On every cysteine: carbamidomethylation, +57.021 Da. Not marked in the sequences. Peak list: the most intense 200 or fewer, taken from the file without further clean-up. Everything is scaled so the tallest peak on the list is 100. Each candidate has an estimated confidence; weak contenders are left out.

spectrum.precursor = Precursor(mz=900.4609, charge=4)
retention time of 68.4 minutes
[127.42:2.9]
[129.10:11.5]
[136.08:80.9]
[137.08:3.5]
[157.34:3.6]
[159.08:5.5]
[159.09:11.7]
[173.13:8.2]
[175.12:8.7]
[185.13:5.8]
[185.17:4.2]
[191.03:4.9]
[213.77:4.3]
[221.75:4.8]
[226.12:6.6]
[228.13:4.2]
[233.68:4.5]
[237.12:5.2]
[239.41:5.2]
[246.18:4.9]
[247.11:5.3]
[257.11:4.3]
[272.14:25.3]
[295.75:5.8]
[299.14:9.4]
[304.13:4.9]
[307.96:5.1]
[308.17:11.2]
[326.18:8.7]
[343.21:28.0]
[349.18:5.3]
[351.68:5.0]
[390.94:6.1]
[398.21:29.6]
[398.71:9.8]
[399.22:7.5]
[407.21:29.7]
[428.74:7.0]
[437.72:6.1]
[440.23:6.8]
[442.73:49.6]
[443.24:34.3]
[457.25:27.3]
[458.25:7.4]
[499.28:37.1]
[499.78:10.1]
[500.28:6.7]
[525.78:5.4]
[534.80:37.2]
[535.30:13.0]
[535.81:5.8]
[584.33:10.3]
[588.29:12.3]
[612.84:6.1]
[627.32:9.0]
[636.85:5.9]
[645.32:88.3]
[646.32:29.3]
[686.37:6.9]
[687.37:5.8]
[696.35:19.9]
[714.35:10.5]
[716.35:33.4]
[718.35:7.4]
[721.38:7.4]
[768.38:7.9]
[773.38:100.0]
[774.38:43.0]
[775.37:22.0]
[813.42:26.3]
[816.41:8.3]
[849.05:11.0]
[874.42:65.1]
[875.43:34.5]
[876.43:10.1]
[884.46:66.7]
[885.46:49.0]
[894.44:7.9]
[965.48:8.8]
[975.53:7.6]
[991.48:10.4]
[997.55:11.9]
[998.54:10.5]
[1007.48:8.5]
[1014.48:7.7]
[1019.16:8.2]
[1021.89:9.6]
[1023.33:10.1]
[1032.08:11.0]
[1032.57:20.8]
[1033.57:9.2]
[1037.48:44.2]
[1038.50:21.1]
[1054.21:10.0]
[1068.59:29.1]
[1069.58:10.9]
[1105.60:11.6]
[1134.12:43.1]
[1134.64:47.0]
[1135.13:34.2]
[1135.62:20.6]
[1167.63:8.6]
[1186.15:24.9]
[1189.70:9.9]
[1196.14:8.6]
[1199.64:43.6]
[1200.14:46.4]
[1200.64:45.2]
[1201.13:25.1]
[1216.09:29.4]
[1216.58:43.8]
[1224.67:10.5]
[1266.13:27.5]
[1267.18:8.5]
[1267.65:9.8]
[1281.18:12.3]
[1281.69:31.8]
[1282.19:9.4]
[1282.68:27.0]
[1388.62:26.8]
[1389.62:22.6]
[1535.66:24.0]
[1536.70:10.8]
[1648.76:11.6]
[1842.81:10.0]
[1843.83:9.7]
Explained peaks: 175.12 is y1 | 343.21 is y3 | 457.25 is y4 | 588.29 is y5 | 645.32 is y6 | 716.35 is y7 | 773.38 is y8 | 874.42 is y9 | 437.72 is y9(2+) | 1037.48 is y10 | 1388.62 is y13 | 1535.66 is y14 | 1648.76 is y15 | 1216.09 is y23(2+) | 272.14 is b2 | 627.32 is b6 | 714.35 is b7 | 813.42 is b8 | 407.21 is b8(2+) | 884.46 is b9 | 442.73 is b9(2+) | 997.55 is b10 | 499.28 is b10(2+) | 1068.59 is b11 | 534.80 is b11(2+) | 1167.63 is b12 | 584.33 is b12(2+) | 1224.67 is b13 | 612.84 is b13(2+) | 686.37 is b14(2+) | 975.53 is b20(2+) | 1032.08 is b21(2+) | 1105.60 is b22(2+) | 1134.12 is b23(2+) | 1199.64 is b24(2+) | 1281.18 is b25(2+) | 326.18 is y3-NH3 | 440.23 is y4-NH3 | 696.35 is b7-H2O | 398.21 is b8-H2O(2+) | 525.78 is b11-H2O(2+) | 721.38 is b15-NH3(2+) | 159.08 is internal TG | 185.13 is internal AL | 228.13 is internal AVG | 308.17 is internal LGH | 136.08 is Imm-Y | 137.08 is Imm-Y+i | 398.71 is b8-H2O(2+)+i | 399.22 is b8-H2O(2+)+2i | 443.24 is b9(2+)+i | 499.78 is b10(2+)+i | 535.30 is b11(2+)+i | 646.32 is y6+i | 774.38 is y8+i | 775.37 is y8+2i | 875.43 is y9+i | 876.43 is y9+2i | 885.46 is b9+i | 998.54 is b10+i | 1069.58 is b11+i | 1200.14 is b24(2+)+i | 1200.64 is b24(2+)+2i | 1201.13 is b24(2+)+3i | 1389.62 is y13+i
Best hit: RN[Deamidated]GQLGSVALAVGFSLALGHLFGMYYTGAGMNPAR selected as M+1 (90%)
PTMs: deamidation on N2 | Formula: C161H249N45O45S2 | Matched intensity: 71% | From protein: Lens fiber major intrinsic protein (MIP, P30301) | Protein positions: 153-187

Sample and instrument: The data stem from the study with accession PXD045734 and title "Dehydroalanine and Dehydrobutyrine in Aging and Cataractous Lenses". The sample was sourced from Homo sapiens. Experimental condition: material: lens fiber cells; extract: urea-insoluble fraction; lens region: inner nucleus. enzyme=trypsin. MS2 spectra: HCD, acquired on Q Exactive.